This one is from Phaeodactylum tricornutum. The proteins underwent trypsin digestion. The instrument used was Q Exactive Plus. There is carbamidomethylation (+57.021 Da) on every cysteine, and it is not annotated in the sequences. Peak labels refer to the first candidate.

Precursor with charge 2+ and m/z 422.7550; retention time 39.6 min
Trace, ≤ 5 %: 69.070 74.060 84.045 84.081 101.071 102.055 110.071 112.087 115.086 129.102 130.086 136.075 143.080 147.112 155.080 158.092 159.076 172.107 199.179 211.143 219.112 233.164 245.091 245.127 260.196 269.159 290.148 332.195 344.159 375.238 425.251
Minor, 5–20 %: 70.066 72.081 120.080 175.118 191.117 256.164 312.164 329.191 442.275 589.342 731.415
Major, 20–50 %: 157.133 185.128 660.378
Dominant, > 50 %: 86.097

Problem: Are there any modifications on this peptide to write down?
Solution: None to report.

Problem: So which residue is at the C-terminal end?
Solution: Arginine [R].

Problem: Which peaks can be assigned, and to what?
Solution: 70.07 = P immonium; 86.10 = L/I immonium; 112.09 = R-NH3 immonium; 115.09 = int. AA-CO; 120.08 = F immonium; 143.08 = int. AA; 155.08 = int. PG; 157.13 = a2+; 158.09 = y1-NH3+; 175.12 = y1+; 185.13 = b2+; 191.12 = int. AF-CO; 211.14 = int. LP; 219.11 = int. AF; 256.16 = b3+; 290.15 = int. AAF; 312.16 = y3-NH3+; 329.19 = y3+; 332.20 = int. AFL; 425.25 = y4-NH3+; 442.28 = y4+; 589.34 = y5+; 660.38 = y6+; 731.42 = y7+

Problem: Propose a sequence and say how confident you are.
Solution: IAAFLPGR
Estimated probability: 0.99